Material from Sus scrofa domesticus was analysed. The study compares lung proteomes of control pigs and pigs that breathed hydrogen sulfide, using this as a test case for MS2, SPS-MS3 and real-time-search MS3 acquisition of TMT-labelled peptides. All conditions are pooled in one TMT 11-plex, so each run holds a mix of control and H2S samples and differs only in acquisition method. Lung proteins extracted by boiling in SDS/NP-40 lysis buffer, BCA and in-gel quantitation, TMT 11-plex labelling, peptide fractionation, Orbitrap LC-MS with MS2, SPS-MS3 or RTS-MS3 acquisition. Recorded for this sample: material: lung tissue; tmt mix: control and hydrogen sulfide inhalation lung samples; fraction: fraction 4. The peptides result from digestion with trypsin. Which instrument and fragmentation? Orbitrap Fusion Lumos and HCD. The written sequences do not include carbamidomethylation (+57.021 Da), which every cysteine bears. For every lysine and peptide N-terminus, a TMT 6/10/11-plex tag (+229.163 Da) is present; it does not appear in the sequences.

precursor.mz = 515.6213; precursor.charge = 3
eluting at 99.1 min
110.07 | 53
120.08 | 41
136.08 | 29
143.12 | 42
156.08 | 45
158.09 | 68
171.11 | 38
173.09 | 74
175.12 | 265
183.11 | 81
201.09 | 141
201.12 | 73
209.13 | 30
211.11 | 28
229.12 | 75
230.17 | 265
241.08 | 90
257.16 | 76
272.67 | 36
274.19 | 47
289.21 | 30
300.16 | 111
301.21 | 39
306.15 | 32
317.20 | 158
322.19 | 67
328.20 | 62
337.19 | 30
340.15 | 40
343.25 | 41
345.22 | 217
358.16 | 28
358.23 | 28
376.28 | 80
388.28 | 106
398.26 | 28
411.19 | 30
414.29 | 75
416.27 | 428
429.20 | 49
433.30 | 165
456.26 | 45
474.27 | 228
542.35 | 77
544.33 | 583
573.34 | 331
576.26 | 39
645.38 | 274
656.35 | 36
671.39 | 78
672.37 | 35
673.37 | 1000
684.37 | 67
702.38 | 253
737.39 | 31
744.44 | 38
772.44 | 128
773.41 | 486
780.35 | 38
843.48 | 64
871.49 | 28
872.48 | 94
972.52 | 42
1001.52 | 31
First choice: SVQEVAEVEAVR
Certainty: 99%
PTMs: only the fixed ones | Formula: C63[13C]4H114N17[15N]O23 | Monoisotopic mass: 1543.8409 Da | Precursor mass error: +0.8 ppm | Backbone bonds with an ion: 11 of 11 | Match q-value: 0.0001 | Order not fixed by the main ion series: none
Assigned peaks: 143.12 is int. VA-CO, 158.09 is y1-NH3+, 171.11 is int. VA, 173.09 is int. AE-CO, 175.12 is y1+, 201.09 is int. AE, 201.12 is int. EV-CO, 211.11 is int. EV-H2O, 229.12 is int. EV, 230.17 is tag ion, 257.16 is y2-NH3+, 274.19 is y2+, 289.21 is a1+, 300.16 is int. EVA, 317.20 is b1+, 328.20 is y3-NH3+, 340.15 is int. EVE-H2O, 345.22 is y3+, 358.16 is int. EVE, 388.28 is a2+, 398.26 is b2-H2O+, 416.27 is b2+, 429.20 is int. EVAE, 456.26 is y4-H2O+, 474.27 is y4+, 544.33 is b3+, 573.34 is y5+, 645.38 is a4+, 656.35 is b4-NH3+, 673.37 is b4+, 684.37 is y6-H2O+, 702.38 is y6+, 744.44 is a5+, 772.44 is b5+, 773.41 is y7+, 843.48 is b6+, 872.48 is y8+, 972.52 is b7+, 1001.52 is y9+